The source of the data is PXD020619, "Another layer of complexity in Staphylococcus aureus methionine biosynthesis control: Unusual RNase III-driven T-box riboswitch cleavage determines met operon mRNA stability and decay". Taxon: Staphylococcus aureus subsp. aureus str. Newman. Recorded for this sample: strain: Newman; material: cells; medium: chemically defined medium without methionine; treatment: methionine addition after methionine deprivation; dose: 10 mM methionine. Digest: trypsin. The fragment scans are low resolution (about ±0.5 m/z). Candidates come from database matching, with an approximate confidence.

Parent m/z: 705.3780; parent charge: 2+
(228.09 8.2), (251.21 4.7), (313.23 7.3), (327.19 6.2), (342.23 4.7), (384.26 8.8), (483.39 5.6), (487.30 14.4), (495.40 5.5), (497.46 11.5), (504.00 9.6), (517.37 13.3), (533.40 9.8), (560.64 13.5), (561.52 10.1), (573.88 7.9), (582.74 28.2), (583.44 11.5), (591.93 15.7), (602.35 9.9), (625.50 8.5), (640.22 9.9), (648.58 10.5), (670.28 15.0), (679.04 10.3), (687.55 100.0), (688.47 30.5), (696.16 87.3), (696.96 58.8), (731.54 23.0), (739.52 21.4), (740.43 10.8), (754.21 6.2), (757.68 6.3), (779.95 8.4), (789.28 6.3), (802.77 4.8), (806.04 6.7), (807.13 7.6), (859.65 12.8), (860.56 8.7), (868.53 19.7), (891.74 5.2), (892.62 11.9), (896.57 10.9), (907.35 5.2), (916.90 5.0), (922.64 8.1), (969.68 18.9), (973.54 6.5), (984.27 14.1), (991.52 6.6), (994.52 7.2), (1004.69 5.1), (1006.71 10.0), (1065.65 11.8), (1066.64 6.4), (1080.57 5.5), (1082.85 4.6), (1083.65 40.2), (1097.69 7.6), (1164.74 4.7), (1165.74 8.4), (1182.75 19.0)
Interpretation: INVNTENQIASAK[+8.0142]
Confidence: secure
Chemical formula: C52[13C]6H100N16[15N]2O22
Theoretical neutral mass: 1408.7402 Da
Error: +0.9 ppm
Intensity explained: 38%
Bonds covered: 9 of 12
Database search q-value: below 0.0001
Protein: Fructose-bisphosphate aldolase (fba, P67477)
Residues: 230-242
Species: Staphylococcus aureus
Residues whose order the peaks leave open: I1-N2, S11-K13
Identified fragments:
m/z 228.09: b2
m/z 313.23: y3
m/z 327.19: b3
m/z 384.26: y4
m/z 497.46: y5
m/z 533.40: y10-H2O^2+
m/z 591.93: y11^2+
m/z 625.50: y6
m/z 696.16: precursor-H2O^2+
m/z 739.52: y7
m/z 740.43: y7 isotope
m/z 868.53: y8
m/z 896.57: b8-NH3
m/z 969.68: y9
m/z 1065.65: y10-H2O
m/z 1080.57: b10-NH3
m/z 1083.65: y10
m/z 1097.69: b10
m/z 1164.74: y11-H2O
m/z 1165.74: y11-NH3
m/z 1182.75: y11